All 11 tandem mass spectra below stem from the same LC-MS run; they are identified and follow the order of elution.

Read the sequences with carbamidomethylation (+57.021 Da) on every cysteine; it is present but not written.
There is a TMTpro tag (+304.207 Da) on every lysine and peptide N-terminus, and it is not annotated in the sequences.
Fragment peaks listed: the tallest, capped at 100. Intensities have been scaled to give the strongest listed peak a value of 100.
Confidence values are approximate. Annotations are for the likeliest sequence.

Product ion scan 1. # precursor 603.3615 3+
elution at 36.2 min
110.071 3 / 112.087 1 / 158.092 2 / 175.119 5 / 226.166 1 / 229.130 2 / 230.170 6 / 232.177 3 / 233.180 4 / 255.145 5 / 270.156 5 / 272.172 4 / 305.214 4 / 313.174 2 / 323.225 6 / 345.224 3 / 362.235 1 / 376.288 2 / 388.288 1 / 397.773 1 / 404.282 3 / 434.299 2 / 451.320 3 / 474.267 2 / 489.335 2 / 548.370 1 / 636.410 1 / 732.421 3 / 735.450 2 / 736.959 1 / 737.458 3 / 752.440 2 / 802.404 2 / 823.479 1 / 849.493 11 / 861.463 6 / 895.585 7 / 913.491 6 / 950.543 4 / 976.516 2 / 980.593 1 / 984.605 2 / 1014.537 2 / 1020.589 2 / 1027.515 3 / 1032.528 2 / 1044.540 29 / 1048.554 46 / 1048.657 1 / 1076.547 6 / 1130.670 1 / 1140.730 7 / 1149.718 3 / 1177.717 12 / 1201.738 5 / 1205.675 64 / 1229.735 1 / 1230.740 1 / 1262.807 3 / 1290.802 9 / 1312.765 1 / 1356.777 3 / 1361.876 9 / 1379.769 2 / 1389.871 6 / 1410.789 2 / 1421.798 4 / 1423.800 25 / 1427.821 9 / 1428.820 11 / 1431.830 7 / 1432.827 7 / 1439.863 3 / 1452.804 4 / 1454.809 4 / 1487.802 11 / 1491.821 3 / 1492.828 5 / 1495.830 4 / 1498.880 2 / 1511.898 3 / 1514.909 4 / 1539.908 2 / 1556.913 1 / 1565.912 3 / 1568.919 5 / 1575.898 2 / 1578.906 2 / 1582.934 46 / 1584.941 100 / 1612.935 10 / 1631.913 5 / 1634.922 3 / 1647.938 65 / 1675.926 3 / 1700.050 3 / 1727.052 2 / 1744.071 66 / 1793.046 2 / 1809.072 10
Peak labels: 175.12 y1 +R, 272.17 y2 +P, 913.49 y8, 1014.54 y9 +T, 362.24 b1 +G, 397.77 b2++ +K, 895.59 b3 +T, 1177.72 b6 +PGQ, 1290.80 b7 +I, 1389.87 b8 +V, 158.09 y1-NH3, 255.15 y2-NH3, 752.44 y7-CH4SO, 849.49 y8-CH4SO, 950.54 y9-CH4SO, 1428.82 y10-H2O, 1149.72 a6, 1262.81 a7, 1361.88 a8, 112.09 imm. R-NH3, 305.21 whole tag
Sequence: GKTPGQIVM(+15.99)PR
Confidence in the match: strong
Modified residues: oxidation on M9
Error: -0.5 ppm
Protein match: Inosine triphosphate pyrophosphatase (Itpa, D3ZW55)
Protein's organism: Rattus norvegicus
Neutral mass: 1807.063 Da

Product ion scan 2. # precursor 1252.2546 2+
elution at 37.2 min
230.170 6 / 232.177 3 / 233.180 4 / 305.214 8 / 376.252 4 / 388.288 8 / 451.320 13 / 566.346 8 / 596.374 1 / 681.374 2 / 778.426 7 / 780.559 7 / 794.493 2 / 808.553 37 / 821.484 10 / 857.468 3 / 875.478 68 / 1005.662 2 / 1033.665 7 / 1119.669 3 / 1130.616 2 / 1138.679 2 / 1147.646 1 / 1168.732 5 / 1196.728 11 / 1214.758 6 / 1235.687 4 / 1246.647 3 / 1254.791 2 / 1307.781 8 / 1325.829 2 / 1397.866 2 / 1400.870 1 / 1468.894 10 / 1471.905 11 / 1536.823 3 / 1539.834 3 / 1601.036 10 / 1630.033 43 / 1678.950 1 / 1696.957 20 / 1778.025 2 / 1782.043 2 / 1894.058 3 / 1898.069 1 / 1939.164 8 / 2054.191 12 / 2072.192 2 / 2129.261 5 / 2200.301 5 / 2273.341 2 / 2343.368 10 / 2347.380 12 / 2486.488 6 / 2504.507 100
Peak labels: 451.32 y1 +K, 566.35 y2 +D, 681.37 y3 +D, 778.43 y4 +P, 875.48 y5 +P, 1307.78 y6 +K, 376.25 b1 +A, 808.55 b2 +K, 1033.67 b4 +PQ, 1196.73 b5 +Y, 857.47 y5-H2O, 780.56 a2, 1168.73 a5, 821.48 internal KPQY, 305.21 whole tag
Sequence: AKPQYKPPDDK
Confidence in the match: very strong
Modified residues: only the fixed ones
Error: -0.2 ppm
Protein match: Microtubule-associated protein 6 (Map6, Q63560)
Protein's organism: Rattus norvegicus
Neutral mass: 2502.495 Da

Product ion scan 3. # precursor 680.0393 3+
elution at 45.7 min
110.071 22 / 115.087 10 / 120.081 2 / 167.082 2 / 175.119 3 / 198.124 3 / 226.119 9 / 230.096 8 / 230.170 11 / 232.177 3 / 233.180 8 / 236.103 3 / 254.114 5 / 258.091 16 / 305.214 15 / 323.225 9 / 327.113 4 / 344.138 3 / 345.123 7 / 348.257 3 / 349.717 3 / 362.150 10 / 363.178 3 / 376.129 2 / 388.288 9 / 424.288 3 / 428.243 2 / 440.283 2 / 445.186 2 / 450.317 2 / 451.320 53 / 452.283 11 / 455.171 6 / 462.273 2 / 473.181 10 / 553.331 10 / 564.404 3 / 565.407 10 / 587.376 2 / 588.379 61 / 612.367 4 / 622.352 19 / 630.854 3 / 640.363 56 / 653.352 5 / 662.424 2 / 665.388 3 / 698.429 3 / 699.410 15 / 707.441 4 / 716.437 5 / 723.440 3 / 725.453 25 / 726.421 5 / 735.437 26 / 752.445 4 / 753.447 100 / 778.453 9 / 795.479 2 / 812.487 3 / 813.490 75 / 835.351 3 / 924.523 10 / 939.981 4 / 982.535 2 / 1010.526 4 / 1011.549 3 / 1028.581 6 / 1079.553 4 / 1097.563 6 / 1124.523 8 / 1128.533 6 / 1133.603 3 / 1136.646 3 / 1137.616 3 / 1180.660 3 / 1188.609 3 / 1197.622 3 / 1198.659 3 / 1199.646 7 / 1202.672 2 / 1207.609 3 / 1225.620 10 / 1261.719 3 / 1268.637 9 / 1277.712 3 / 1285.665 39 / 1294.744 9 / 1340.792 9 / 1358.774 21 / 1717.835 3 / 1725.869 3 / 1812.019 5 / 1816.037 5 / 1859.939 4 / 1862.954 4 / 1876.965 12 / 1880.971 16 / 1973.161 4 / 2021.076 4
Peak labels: 451.32 y1 +K, 588.38 y2 +H, 716.44 y3 +Q, 813.49 y4 +P, 1028.58 y6 +SQ, 1188.61 y7 +C, 1285.67 y8 +P, 452.28 b1 +F, 553.33 b2 +T, 640.36 b3 +S, 753.45 b4 +I, 1010.53 b6 +PC, 1097.56 b7 +S, 1225.62 b8 +Q, 698.43 y3-H2O, 699.41 y3-NH3, 795.48 y4-H2O, 924.52 y5-NH3, 1011.55 y6-NH3, 1268.64 y8-NH3, 622.35 b3-H2O, 735.44 b4-H2O, 1079.55 b7-H2O, 1207.61 b8-H2O, 424.29 a1, 612.37 a3, 725.45 a4, 982.54 a6, 1197.62 a8, 198.12 internal QP-CO, 226.12 internal QP, 230.10 internal PC-CO, 258.09 internal PC, 327.11 internal PCS-H2O, 345.12 internal PCS, 363.18 internal PQH, 376.13 internal CSQ, 473.18 internal PCSQ, 110.07 imm. H, 120.08 imm. F, 305.21 whole tag
Sequence: FTSIPCSQPQHK
Confidence in the match: very strong
Modified residues: only the fixed ones
Error: -0.1 ppm
Neutral mass: 2037.096 Da

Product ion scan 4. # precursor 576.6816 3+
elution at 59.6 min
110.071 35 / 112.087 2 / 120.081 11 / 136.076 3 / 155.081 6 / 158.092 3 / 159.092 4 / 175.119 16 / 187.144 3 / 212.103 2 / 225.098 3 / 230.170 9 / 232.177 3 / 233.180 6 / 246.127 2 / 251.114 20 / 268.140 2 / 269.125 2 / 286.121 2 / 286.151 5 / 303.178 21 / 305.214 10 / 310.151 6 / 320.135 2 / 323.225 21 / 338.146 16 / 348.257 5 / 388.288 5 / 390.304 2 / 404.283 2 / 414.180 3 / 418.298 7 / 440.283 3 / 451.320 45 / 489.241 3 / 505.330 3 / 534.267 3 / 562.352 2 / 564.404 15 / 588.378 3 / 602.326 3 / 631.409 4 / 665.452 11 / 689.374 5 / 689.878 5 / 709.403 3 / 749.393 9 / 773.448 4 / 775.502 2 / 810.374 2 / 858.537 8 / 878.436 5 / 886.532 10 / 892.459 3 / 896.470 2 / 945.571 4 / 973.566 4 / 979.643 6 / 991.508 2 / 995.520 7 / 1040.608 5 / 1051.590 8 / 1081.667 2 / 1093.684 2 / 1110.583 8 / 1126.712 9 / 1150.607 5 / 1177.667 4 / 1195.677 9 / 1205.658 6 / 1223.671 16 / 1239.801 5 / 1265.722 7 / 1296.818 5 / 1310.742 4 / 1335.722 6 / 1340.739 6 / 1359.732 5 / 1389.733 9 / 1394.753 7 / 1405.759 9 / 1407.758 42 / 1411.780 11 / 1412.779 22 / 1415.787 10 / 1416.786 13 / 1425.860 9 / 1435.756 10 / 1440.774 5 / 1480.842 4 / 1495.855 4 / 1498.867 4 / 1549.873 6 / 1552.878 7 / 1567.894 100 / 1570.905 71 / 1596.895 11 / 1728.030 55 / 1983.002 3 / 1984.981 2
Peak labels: 175.12 y1 +R, 303.18 y2 +Q, 489.24 y4 +GE, 602.33 y5 +L, 749.39 y6 +F, 878.44 y7 +E, 1310.74 y8 +K, 418.30 b1 +L, 979.64 b3 +KE, 1126.71 b4 +F, 1239.80 b5 +L, 1296.82 b6 +G, 1425.86 b7 +E, 158.09 y1-NH3, 286.15 y2-NH3, 390.30 a1, 1728.03 precursor, 112.09 imm. R-NH3, 120.08 imm. F, 305.21 whole tag
Sequence: LKEFLGEQR
Confidence in the match: strong
Modified residues: only the fixed ones
Error: +0.2 ppm
Protein match: Striated muscle-specific serine/threonine-protein kinase (Speg, Q63638)
Protein's organism: Rattus norvegicus
Neutral mass: 1727.023 Da

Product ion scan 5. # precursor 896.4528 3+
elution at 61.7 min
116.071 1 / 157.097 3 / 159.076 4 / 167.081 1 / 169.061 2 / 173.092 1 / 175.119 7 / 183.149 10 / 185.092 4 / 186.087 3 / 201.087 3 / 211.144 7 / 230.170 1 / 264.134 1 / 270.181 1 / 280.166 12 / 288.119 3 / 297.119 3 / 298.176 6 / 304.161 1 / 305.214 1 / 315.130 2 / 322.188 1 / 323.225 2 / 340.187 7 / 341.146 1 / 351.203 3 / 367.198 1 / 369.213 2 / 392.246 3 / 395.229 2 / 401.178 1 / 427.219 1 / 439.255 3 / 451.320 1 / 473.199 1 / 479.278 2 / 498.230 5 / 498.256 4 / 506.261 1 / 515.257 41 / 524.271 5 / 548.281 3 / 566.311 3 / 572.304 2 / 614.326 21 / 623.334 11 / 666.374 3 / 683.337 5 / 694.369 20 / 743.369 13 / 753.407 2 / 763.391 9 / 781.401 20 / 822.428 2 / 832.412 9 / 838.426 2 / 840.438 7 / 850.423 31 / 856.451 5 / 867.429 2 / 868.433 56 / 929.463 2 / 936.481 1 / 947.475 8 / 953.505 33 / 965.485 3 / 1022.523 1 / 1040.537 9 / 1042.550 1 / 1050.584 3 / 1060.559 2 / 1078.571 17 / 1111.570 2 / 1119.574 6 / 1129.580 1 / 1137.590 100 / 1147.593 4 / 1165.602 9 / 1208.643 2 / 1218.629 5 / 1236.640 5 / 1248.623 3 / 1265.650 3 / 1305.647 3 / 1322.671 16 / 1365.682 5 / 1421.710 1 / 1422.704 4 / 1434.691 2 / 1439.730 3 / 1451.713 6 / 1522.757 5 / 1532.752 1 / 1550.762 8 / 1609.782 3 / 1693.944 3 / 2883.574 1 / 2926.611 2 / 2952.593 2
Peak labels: 175.12 y1 +R, 304.16 y2 +E, 515.26 y4 +PN, 614.33 y5 +V, 743.37 y6 +E, 856.45 y7 +L, 953.51 y8 +P, 1040.54 y9 +S, 1137.59 y10 +P, 1265.65 y11 +Q, 1322.67 y12 +G, 1451.71 y13 +E, 1522.76 y14 +A, 1609.78 y15 +S, 392.25 b1 +S, 479.28 b2 +S, 566.31 b3 +S, 623.33 b4 +G, 694.37 b5 +A, 781.40 b6 +S, 868.43 b7 +S, 965.49 b8 +P, 1078.57 b9 +L, 1165.60 b10 +S, 1236.64 b11 +A, 1365.68 b12 +E, 1422.70 b13 +G, 1550.76 b14 +Q, 401.18 y3-NH3, 498.23 y4-NH3, 936.48 y8-NH3, 1022.52 y9-H2O, 1119.57 y10-H2O, 1248.62 y11-NH3, 1305.65 y12-NH3, 1434.69 y13-NH3, 763.39 b6-H2O, 850.42 b7-H2O, 947.48 b8-H2O, 1060.56 b9-H2O, 1147.59 b10-H2O, 1218.63 b11-H2O, 1532.75 b14-H2O, 666.37 a5, 753.41 a6, 840.44 a7, 1208.64 a11, 157.10 internal SP-CO, 159.08 internal AS, 167.08 internal SP-H2O, 173.09 internal AE-CO, 183.15 internal PL-CO, 185.09 internal SP, 186.09 internal GQ, 201.09 internal AE, 211.14 internal PL, 280.17 internal SPL-H2O, 288.12 internal SAE, 297.12 internal EGQ-H2O, 298.18 internal SPL, 315.13 internal EGQ, 340.19 internal PLE, 341.15 internal PNE, 369.21 internal PLSA, 395.23 internal PSPL, 427.22 internal SPLE, 439.26 internal PLEV, 498.26 internal PLSAE, 524.27 internal PSPLE, 305.21 whole tag
Sequence: SSSGASSPLSAEGQPSPLEVPNER
Confidence in the match: very strong
Modified residues: only the fixed ones
Error: -0.2 ppm
Protein match: Kinesin-like protein KIF1A (Kif1a, F1M4A4)
Protein's organism: Rattus norvegicus
Neutral mass: 2686.337 Da

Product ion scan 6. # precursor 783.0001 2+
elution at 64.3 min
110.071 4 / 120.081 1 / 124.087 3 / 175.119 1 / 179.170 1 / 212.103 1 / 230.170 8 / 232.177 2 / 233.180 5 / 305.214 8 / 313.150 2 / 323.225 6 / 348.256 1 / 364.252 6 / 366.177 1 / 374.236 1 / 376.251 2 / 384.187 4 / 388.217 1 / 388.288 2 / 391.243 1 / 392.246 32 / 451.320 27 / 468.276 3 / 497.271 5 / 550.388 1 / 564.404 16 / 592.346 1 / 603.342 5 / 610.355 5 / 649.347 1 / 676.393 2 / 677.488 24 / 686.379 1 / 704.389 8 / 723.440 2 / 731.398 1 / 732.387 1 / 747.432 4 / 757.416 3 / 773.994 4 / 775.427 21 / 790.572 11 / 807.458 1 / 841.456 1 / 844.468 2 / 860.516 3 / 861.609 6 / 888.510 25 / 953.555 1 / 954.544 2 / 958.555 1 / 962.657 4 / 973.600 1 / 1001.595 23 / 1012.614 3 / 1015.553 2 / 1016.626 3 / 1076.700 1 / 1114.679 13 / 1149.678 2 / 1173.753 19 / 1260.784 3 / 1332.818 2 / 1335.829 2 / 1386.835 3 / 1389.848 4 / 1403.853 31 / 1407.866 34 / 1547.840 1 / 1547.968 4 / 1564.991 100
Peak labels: 451.32 y1 +K, 564.40 y2 +I, 677.49 y3 +L, 790.57 y4 +I, 861.61 y5 +A, 962.66 y6 +T, 1076.70 y7 +N, 1173.75 y8 +P, 392.25 b1 +S, 603.34 b3 +PN, 704.39 b4 +T, 775.43 b5 +A, 888.51 b6 +I, 1001.60 b7 +L, 1114.68 b8 +I, 686.38 b4-H2O, 757.42 b5-H2O, 364.25 a1, 676.39 a4, 747.43 a5, 860.52 a6, 973.60 a7, 773.99 precursor-H2O++, 1564.99 precursor, 212.10 internal PN, 313.15 internal PNT, 384.19 internal PNTA, 497.27 internal PNTAI, 610.36 internal PNTAIL, 305.21 whole tag
Sequence: SPNTAILIK
Confidence in the match: very strong
Modified residues: only the fixed ones
Error: +0.7 ppm
Neutral mass: 1563.986 Da

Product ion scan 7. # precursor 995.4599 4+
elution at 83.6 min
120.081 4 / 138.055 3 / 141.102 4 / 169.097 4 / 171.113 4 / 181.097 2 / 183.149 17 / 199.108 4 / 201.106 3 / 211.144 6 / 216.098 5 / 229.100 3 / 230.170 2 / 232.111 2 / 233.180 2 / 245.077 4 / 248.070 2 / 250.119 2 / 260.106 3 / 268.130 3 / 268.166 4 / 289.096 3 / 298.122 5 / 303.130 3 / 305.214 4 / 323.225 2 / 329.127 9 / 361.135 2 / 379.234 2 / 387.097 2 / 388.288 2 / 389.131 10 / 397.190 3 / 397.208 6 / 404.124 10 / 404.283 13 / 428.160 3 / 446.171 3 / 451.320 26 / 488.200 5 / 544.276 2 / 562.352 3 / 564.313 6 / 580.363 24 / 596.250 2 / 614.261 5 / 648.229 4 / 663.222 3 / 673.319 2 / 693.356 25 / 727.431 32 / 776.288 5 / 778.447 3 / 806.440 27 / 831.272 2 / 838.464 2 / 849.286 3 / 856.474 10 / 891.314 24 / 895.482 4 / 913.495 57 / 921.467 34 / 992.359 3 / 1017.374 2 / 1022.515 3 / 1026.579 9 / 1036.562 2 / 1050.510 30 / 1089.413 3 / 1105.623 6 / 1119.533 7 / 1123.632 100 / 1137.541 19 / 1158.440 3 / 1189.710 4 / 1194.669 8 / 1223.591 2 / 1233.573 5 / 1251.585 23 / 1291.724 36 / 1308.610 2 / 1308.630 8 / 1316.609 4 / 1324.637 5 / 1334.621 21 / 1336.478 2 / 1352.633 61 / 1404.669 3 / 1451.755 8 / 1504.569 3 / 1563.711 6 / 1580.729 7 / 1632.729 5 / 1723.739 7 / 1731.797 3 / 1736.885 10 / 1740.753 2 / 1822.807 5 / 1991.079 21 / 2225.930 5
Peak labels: 451.32 y1 +K, 580.36 y2 +E, 727.43 y3 +F, 856.47 y4 +E, 913.50 y5 +G, 1026.58 y6 +I, 1123.63 y7 +P, 1194.67 y8 +A, 1291.72 y9 +P, 1451.76 y10 +C, 1736.89 y13 +PTS, 404.28 b1 +V, 564.31 b2 +C, 693.36 b3 +E, 806.44 b4 +L, 921.47 b5 +D, 1050.51 b6 +E, 1137.54 b7 +S, 1251.59 b8 +N, 1352.63 b9 +T, 1580.73 b11 +PM, 1740.75 b12 +C, 562.35 y2-H2O, 838.46 y4-H2O, 895.48 y5-H2O, 1105.62 y7-H2O, 1119.53 b7-H2O, 1233.57 b8-H2O, 1334.62 b9-H2O, 1563.71 b11-NH3, 1723.74 b12-NH3, 1822.81 b13-NH3, 2225.93 b16-NH3, 778.45 a4, 1022.52 a6, 1223.59 a8, 1324.64 a9, 141.10 internal PA-CO, 169.10 internal PA, 171.11 internal IG, 181.10 internal TP-H2O, 183.15 internal PI-CO, 199.11 internal TP, 201.11 internal PM-CO, 211.14 internal PI, 216.10 internal NT, 229.10 internal PM, 232.11 internal CV-CO, 245.08 internal DE, 248.07 internal SC, 260.11 internal CV, 268.17 internal PIG, 289.10 internal CQ, 303.13 internal SNT, 329.13 internal CPA, 379.23 internal PAPI, 389.13 internal PMC, 397.21 internal PIGE, 404.12 internal CQD, 446.17 internal PTSC, 488.20 internal PMCV, 544.28 internal PIGEF, 614.26 internal PTSCPA, 648.23 internal PMCVC, 673.32 internal PIGEFE, 776.29 internal PMCVCQ, 120.08 imm. F, 305.21 whole tag
Sequence: VCELDESNTPMCVCQDPTSCPAPIGEFEK
Confidence in the match: very strong
Modified residues: only the fixed ones
Error: -0.1 ppm
Protein match: SPARC (Sparc, P16975)
Protein's organism: Rattus norvegicus
Neutral mass: 3977.810 Da

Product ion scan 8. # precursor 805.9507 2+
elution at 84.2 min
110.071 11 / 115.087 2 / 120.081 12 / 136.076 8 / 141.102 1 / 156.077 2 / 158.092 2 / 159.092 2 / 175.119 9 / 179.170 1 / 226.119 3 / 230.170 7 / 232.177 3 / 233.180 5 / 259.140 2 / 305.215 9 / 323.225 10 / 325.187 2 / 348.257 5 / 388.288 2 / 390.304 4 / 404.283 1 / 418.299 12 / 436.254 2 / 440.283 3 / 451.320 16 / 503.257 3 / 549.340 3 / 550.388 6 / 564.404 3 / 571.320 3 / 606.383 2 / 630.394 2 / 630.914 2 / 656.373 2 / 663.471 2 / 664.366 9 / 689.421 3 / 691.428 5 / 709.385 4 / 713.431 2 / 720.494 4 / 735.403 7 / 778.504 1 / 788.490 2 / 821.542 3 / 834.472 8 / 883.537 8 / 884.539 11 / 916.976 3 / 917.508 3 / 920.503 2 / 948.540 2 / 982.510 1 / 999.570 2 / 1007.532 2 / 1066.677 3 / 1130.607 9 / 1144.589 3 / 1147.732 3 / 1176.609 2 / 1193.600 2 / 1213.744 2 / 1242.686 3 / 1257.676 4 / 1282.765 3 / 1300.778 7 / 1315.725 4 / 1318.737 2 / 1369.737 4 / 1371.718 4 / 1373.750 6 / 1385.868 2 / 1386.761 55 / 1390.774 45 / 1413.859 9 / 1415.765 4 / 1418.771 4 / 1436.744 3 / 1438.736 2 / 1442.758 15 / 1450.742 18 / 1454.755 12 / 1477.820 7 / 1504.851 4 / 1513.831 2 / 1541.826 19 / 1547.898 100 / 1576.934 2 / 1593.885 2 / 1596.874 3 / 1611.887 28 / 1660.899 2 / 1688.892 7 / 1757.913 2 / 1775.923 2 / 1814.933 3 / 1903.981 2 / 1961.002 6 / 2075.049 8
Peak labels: 175.12 y1 +R, 630.39 y5, 1193.60 y10, 418.30 b1 +L, 549.34 b2 +M, 664.37 b3 +D, 735.40 b4 +A, 834.47 b5 +V, 158.09 y1-NH3, 259.14 y2-NH3, 713.43 y6-CH4SO, 883.54 y8-CH4SO, 917.51 b6-CH4SO, 1418.77 b10-H2O, 390.30 a1, 305.22 whole tag
Sequence: LMDAVM(+15.99)LQLTR
Confidence in the match: strong
Modified residues: oxidation on M6
Error: +0.8 ppm
Neutral mass: 1609.887 Da

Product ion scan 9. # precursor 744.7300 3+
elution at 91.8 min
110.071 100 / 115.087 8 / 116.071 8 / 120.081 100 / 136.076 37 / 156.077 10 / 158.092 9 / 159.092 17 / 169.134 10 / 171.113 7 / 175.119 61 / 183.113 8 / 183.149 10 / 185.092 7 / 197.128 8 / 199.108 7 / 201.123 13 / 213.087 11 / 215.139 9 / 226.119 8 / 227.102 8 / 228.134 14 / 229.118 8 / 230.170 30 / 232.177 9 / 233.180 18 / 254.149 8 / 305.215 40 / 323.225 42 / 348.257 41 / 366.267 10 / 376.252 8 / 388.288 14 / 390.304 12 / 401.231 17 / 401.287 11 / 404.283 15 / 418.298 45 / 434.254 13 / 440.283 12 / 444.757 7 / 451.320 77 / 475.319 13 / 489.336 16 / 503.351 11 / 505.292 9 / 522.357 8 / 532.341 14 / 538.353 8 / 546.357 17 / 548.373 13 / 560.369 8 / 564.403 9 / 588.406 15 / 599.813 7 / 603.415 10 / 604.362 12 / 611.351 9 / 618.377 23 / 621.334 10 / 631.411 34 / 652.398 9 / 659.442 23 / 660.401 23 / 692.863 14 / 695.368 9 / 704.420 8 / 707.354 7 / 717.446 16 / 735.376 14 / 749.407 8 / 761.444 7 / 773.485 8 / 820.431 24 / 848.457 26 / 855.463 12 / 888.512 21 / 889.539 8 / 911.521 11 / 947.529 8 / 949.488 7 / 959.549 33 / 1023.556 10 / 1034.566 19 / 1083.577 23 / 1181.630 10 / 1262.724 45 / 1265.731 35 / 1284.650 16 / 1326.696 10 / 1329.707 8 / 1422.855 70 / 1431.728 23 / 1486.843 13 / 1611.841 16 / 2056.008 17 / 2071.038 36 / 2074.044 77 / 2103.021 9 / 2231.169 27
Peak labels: 175.12 y1 +R, 621.33 y5, 735.38 y6 +N, 848.46 y7 +L, 947.53 y8 +V, 1034.57 y9 +S, 1181.63 y10 +F, 1431.73 y12 +SY, 401.23 b4++, 599.81 b7++ +SYF, 692.86 b9++ +SV, 749.41 b10++ +L, 1611.84 b11 +N, 158.09 y1-NH3, 1326.70 y11-H2O, 707.35 y12-H2O++, 120.08 imm. F, 136.08 imm. Y, 305.22 whole tag
Sequence: RQPDSYFSVLNAFLDR
Confidence in the match: very strong
Modified residues: only the fixed ones
Error: +1.0 ppm
Protein match: Cysteine protease ATG4B (Atg4b, A0A0G2QC33)
Protein's organism: Rattus norvegicus
Neutral mass: 2231.168 Da

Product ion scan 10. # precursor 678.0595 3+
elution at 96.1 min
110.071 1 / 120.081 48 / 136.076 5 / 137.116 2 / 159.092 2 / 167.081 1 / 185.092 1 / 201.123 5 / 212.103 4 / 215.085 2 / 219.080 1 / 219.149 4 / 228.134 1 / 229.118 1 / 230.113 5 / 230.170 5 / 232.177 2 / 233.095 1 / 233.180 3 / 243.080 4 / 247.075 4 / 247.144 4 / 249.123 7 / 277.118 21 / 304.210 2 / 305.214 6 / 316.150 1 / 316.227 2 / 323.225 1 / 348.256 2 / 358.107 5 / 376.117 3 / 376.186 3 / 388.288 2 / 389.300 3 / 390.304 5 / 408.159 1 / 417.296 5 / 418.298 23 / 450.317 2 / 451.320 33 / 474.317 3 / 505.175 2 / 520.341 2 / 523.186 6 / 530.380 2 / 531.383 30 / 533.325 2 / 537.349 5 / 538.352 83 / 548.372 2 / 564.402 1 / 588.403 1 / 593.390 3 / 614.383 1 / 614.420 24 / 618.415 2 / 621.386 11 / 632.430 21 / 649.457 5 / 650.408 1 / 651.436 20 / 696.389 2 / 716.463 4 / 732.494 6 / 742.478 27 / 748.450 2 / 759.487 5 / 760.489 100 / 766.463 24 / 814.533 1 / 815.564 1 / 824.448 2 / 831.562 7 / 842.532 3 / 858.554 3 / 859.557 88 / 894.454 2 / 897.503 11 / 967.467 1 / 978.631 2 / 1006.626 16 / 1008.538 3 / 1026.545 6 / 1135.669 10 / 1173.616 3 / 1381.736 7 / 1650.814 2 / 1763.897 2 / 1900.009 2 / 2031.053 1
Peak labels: 451.32 y1 +K, 538.35 y2 +S, 651.44 y3 +I, 766.46 y4 +D, 897.50 y5 +M, 1026.55 y6 +E, 1173.62 y7 +F, 418.30 b1 +I, 531.38 b2 +I, 632.43 b3 +T, 760.49 b4 +Q, 859.56 b5 +V, 1006.63 b6 +F, 1135.67 b7 +E, 1381.74 b9 +MD, 520.34 y2-H2O, 748.45 y4-H2O, 1008.54 y6-H2O, 614.42 b3-H2O, 742.48 b4-H2O, 842.53 b5-NH3, 390.30 a1, 732.49 a4, 831.56 a5, 978.63 a6, 201.12 internal IS, 212.10 internal TQ-H2O, 219.08 internal MD-CO, 219.15 internal VF-CO, 228.13 internal QV, 229.12 internal DI, 230.11 internal TQ, 247.08 internal MD, 247.14 internal VF, 249.12 internal FE-CO, 277.12 internal FE, 316.15 internal DIS, 358.11 internal EMD-H2O, 376.12 internal EMD, 376.19 internal VFE, 408.16 internal FEM, 523.19 internal FEMD, 120.08 imm. F, 305.21 whole tag
Sequence: IITQVFEMDISK
Confidence in the match: very strong
Modified residues: only the fixed ones
Error: -0.2 ppm
Protein match: TBC1 domain family member 4 (Tbc1d4, D3ZGN0)
Protein's organism: Rattus norvegicus
Neutral mass: 2031.157 Da

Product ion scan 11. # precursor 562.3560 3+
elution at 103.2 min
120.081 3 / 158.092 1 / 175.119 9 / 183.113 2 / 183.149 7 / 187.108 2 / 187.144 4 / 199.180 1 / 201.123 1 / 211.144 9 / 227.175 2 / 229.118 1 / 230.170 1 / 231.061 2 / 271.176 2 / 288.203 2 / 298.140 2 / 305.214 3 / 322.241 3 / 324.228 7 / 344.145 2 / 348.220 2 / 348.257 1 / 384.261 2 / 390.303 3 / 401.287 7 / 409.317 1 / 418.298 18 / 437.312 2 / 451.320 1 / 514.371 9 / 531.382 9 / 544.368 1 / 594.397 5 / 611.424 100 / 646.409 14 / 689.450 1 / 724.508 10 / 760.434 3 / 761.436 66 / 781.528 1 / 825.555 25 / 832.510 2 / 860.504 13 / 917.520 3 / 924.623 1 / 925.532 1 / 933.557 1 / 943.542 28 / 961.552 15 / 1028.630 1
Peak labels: 175.12 y1 +R, 288.20 y2 +L, 401.29 y3 +L, 514.37 y4 +L, 611.42 y5 +P, 724.51 y6 +I, 825.56 y7 +T, 924.62 y8 +V, 418.30 b1 +I, 531.38 b2 +L, 646.41 b3 +D, 761.44 b4 +D, 860.50 b5 +V, 961.55 b6 +T, 158.09 y1-NH3, 271.18 y2-NH3, 384.26 y3-NH3, 594.40 y5-NH3, 943.54 b6-H2O, 390.30 a1, 832.51 a5, 933.56 a6, 183.11 internal VT-H2O, 183.15 internal IP-CO, 199.18 internal LL-CO, 201.12 internal VT, 211.14 internal IP, 227.18 internal LL, 229.12 internal LD, 231.06 internal DD, 324.23 internal IPL, 344.15 internal LDD, 437.31 internal IPLL, 305.21 whole tag
Sequence: ILDDVTIPLLLR
Confidence in the match: very strong
Modified residues: only the fixed ones
Error: +0.1 ppm
Protein match: ubiquitinyl hydrolase 1 (Usp35, F1M8S4)
Protein's organism: Rattus norvegicus
Neutral mass: 1684.046 Da

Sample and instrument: Species of origin: Rattus norvegicus. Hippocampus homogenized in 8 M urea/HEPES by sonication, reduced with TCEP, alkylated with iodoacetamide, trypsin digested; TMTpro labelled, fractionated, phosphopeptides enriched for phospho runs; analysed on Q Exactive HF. Digested with trypsin. The instrument used was Q Exactive HF.